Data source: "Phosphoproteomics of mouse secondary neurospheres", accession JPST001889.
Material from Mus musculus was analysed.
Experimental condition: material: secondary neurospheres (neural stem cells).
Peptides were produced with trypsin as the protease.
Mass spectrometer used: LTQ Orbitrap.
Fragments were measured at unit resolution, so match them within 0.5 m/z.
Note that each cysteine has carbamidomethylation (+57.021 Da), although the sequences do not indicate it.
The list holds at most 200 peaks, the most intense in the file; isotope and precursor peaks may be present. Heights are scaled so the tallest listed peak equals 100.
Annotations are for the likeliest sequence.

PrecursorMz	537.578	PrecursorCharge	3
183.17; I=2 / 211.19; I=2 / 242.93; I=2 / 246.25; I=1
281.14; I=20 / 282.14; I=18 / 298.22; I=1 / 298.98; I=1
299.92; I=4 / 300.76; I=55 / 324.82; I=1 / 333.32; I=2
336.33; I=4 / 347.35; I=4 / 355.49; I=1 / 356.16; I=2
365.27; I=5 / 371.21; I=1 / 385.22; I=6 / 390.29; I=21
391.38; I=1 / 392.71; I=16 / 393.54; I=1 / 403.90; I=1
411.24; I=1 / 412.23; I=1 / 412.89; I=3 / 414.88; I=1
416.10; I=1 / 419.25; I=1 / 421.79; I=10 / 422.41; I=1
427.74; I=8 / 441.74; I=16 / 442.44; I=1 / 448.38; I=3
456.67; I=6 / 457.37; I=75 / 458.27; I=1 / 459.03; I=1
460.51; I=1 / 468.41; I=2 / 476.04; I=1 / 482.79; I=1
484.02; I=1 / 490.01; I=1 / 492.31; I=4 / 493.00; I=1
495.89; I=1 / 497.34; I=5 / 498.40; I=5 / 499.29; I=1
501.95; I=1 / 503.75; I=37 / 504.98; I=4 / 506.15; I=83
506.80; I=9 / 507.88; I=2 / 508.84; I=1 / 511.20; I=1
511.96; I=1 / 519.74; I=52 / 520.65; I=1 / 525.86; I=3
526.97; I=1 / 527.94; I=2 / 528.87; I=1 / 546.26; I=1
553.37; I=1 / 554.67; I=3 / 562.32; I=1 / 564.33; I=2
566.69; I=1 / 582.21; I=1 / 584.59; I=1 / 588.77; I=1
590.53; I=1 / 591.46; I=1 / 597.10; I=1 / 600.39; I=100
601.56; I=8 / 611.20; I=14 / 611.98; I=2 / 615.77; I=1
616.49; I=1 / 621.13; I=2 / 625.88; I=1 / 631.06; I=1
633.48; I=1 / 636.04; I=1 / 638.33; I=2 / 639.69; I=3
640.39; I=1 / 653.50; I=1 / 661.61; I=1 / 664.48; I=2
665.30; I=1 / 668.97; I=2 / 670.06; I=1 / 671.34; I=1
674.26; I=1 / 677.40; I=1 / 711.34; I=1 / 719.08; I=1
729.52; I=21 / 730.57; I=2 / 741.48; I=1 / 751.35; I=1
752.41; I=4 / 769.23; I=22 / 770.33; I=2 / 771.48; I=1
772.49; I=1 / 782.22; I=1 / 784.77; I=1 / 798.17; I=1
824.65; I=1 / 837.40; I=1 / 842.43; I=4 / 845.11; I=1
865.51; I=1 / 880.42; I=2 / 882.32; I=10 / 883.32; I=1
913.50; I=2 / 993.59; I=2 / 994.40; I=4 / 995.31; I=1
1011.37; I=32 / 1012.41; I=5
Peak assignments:
* 390.29 = y4
* 600.39 = y6 +PL
* 300.76 = y6++
* 729.52 = y7 +E
* 365.27 = y7++
* 842.43 = y8 +L
* 421.79 = y8++
* 638.33 = b5
* 769.23 = b6 +M
* 385.22 = b6++
* 882.32 = b7 +L
* 441.74 = b7++
* 1011.37 = b8 +E
* 554.67 = b9++ +P
* 611.20 = b10++ +L
* 412.89 = y8-H2O++
* 752.41 = b6-NH3
* 336.33 = b6-H3PO4++
* 392.71 = b7-H3PO4++
* 994.40 = b8-NH3
* 457.37 = b8-H3PO4++
* 497.34 = b8-H2O++
* 506.15 = b8++ or b9-H3PO4++
* 391.38 = y4 iso1
* 601.56 = y6 iso1
* 730.57 = y7 iso1
* 770.33 = b6 iso1
* 883.32 = b7 iso1
* 995.31 = b8-NH3 iso1
* 1012.41 = b8 iso1
What it could be: {"CRS[+79.9663]PGMLEPLGSAR": 0.99}
Modifications: phosphorylation on S3 | Elemental formula: C62H108N21O23PS2 | Explained intensity: 66% | Protein: Serine/arginine repetitive matrix protein 2 (Srrm2, Q8BTI8) | Location: 2082-2095 | Protein's organism: Mus musculus | Observed mass: 1609.712 Da | Order not shown by the fragments: C1-G5, G11-R14